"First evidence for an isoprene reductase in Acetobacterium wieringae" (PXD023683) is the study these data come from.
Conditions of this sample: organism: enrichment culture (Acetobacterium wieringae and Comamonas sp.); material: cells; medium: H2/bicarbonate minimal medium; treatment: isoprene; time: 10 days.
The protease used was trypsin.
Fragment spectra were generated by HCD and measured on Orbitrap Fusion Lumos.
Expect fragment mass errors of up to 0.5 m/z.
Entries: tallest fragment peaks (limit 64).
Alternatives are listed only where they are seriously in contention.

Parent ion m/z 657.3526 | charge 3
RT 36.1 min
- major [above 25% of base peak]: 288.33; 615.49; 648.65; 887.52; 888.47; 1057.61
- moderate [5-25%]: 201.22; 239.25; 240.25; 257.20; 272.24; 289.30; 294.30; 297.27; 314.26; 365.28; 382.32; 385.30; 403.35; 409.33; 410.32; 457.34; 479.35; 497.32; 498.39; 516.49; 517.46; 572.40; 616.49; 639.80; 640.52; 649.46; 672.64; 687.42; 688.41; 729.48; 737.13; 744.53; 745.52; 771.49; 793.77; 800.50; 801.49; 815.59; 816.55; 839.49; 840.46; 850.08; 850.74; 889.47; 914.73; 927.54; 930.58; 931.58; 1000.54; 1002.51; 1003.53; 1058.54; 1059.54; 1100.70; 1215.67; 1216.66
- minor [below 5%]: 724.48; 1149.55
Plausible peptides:
1) AAELLEKDGIDAEVIDLR - 0.99
Mods: none; Molecular formula: C85H144N22O31; Calculated mass: 1969.0368 Da; Neutral mass: 1969.036 Da; Residues the ladder does not order: L17-R18
Matched peaks:
| m/z | ion |
|---|---|
| 272.24 | b3 |
| 288.33 | y2 |
| 385.30 | b4 |
| 403.35 | y3 |
| 516.49 | y4 |
| 517.46 | y4 isotope |
| 615.49 | y5 |
| 616.49 | y5 isotope |
| 672.64 | y12++ |
| 737.13 | y13++ |
| 744.53 | y6 |
| 745.52 | y6 isotope |
| 793.77 | y14++ |
| 815.59 | y7 |
| 816.55 | y7 isotope |
| 850.08 | y15++ |
| 914.73 | y16++ |
| 927.54 | b9 |
| 930.58 | y8 |
| 931.58 | y8 isotope |
| 1100.70 | y10 |
| 1215.67 | y11 |
| 1216.66 | y11 isotope |